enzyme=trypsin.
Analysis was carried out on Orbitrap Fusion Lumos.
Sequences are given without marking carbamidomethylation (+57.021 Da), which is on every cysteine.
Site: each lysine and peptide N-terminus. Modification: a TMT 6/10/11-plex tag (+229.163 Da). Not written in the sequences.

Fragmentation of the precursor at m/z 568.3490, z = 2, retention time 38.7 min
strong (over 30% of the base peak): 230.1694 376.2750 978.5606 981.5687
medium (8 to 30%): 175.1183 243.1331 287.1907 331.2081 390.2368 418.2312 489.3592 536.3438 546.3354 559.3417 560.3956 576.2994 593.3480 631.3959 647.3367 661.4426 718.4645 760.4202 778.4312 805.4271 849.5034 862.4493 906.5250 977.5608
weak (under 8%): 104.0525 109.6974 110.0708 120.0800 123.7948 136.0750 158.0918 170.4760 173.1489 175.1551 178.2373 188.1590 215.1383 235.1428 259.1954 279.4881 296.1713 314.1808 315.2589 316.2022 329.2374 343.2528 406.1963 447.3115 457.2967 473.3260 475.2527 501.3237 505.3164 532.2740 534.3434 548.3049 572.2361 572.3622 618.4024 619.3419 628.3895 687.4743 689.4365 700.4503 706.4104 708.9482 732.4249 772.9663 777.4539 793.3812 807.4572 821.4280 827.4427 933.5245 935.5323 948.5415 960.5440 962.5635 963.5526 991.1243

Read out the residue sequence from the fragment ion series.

The precursor appears at m/z 568.3490 with charge 2+; its neutral mass is 1134.683 Da.

y ladder (C-terminus first), start = water + proton (19.018):
y1 376.2750: +357.2572 = K(+229.16)
y2 489.3592: +113.0842 = L/I
y3 560.3956: +71.0364 = A
y4 661.4426: +101.0470 = T
y5 718.4645: +57.0219 = G
y6 849.5034: +131.0389 = M
Last y ion to MH+: 286.19 = G with the terminal +229.16

The b-ion series, read from the N-terminus, with a start of 1.007 (one proton):
b1 287.1907: +286.1834 = G with the terminal +229.16
b2 418.2312: +131.0405 = M
b3 475.2527: +57.0215 = G
b4 576.2994: +101.0467 = T
b5 647.3367: +71.0373 = A
b6 760.4202: +113.0835 = L/I
MH+ less water exceeds the last b ion by 357.26, corresponding to K(+229.16)

The matched peptide reads GMGTALK and has a calculated mass of 1134.684 Da. These steps cannot tell L from I.

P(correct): 0.99
What each peak is:
| m/z | ion |
|---|---|
| 376.28 | y(1) |
| 489.36 | y(2) |
| 560.40 | y(3) |
| 661.44 | y(4) |
| 718.46 | y(5) |
| 849.50 | y(6) |
| 287.19 | b(1) |
| 418.23 | b(2) |
| 475.25 | b(3) |
| 576.30 | b(4) |
| 647.34 | b(5) |
| 760.42 | b(6) |
| 700.45 | y(5)-H2O |
| 259.20 | a(1) |
| 390.24 | a(2) |
| 548.30 | a(4) |
| 619.34 | a(5) |
| 732.42 | a(6) |
| 559.34 | prec-H2O(2+) |
| 104.05 | imm. M |
| 230.17 | tag ion |